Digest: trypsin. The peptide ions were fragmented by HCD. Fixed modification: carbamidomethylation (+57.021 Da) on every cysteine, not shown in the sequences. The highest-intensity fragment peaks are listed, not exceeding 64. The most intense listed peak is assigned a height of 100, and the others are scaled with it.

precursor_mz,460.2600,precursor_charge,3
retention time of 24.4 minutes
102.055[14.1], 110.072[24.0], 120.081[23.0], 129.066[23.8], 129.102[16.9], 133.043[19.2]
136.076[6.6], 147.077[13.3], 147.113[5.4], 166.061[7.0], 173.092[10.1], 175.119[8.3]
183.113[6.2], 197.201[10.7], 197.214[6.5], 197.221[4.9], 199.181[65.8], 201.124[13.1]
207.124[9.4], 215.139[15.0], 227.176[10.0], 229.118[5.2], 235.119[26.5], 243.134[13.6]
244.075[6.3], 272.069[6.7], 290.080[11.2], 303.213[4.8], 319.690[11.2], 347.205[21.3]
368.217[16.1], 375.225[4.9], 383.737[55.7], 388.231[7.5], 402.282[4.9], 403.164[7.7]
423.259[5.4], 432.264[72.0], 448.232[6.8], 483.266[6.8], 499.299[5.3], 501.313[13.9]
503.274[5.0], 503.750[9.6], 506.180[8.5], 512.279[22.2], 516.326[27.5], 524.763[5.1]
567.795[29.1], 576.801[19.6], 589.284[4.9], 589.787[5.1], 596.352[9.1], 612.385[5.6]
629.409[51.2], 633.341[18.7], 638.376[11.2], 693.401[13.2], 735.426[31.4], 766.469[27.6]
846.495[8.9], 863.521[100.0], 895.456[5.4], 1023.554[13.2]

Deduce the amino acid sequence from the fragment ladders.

A neutral mass of 1377.758 Da follows from the precursor at m/z 460.2600 with charge 3+.

y ions read from the C-terminal end; the starting point is water plus a proton (19.018):
y1 147.113: +128.095 = K
y2 303.213: +156.100 = R
y3 402.282: +99.069 = V
y4 516.326: +114.044 = N
y5 629.409: +113.083 = L/I
y6 766.469: +137.060 = H
y7 863.521: +97.052 = P
y8 1023.554: +160.033 = C(+57.02)
Subtracting the last y ion from MH+: 355.21 = an unread stretch

Combined: <355.21>CPHLNVRK. These steps give only the mass of each gap. Any L could be I.

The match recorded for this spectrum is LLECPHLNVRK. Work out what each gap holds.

Gap 355.21 -> LLE (355.211)
The peptide's calculated mass is 1377.755 Da.

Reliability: very high, 99%
Ion assignments:
147.113 → y1
303.213 → y2
402.282 → y3
516.326 → y4
629.409 → y5
766.469 → y6
383.737 → y6(2+)
863.521 → y7
432.264 → y7(2+)
1023.554 → y8
512.279 → y8(2+)
576.801 → y9(2+)
633.341 → y10(2+)
227.176 → b2
129.102 → y1-18
499.299 → y4-17
612.385 → y5-17
375.225 → y6-17(2+)
846.495 → y7-17
567.795 → y9-18(2+)
199.181 → a2
207.124 → internal-PH-28
215.139 → internal-LE-28
235.119 → internal-PH
243.134 → internal-LE
272.069 → internal-EC-18
290.080 → internal-EC
403.164 → internal-LEC
102.055 → E immonium
110.072 → H immonium
133.043 → C(cam) immonium